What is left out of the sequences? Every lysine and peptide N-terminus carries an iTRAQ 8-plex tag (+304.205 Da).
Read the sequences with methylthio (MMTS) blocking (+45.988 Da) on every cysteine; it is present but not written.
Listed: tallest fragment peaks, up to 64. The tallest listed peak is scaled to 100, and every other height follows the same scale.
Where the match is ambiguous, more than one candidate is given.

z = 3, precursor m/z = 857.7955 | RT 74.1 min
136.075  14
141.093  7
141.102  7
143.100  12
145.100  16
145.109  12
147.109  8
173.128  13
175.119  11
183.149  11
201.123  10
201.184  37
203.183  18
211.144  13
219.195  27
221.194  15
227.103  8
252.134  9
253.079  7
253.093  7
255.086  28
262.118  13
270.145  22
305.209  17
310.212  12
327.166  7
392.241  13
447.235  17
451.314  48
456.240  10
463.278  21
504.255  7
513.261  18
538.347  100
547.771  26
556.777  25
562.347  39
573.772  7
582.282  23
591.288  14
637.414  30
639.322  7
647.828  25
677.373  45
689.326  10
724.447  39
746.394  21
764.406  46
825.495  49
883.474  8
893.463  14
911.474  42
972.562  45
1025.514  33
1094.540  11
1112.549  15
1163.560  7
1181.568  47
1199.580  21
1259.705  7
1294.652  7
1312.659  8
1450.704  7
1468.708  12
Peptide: SAVDSFNSSLSSLFTSVSK 0.99
Chemical formula: C99[13C]14H183N27[15N]2O38 | Theoretical neutral mass: 2570.3689 Da | Mass error: -1.7 ppm | Intensity explained: 60% | Backbone bonds with an ion: 16 of 18 | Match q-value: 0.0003
Fragment ions: 451.314: y(1)+ | 538.347: y(2)+ | 637.414: y(3)+ | 724.447: y(4)+ | 825.495: y(5)+ | 972.562: y(6)+ | 1259.705: y(9)+ | 392.241: b(1)+ | 463.278: b(2)+ | 562.347: b(3)+ | 677.373: b(4)+ | 764.406: b(5)+ | 911.474: b(6)+ | 1025.514: b(7)+ | 1112.549: b(8)+ | 1199.580: b(9)+ | 1312.659: b(10)+ | 746.394: b(5)-H2O+ | 893.463: b(6)-H2O+ | 1094.540: b(8)-H2O+ | 1181.568: b(9)-H2O+ | 1294.652: b(10)-H2O+ | 1468.708: b(12)-H2O+ | 883.474: a(6)+ | 173.128: internal SL-CO | 201.123: internal SL | 262.118: internal FN | 305.209: cleaved tag

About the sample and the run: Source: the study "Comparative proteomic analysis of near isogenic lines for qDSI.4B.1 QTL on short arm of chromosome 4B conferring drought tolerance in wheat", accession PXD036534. The sample analysed here came from Triticum aestivum. Sample conditions: strain: near-isogenic line pair qDSI.4B.1-8; material: flag leaf; time: 7 days after anthesis; fraction: 8. Protein cleavage by trypsin. Instrument | Q Exactive HF.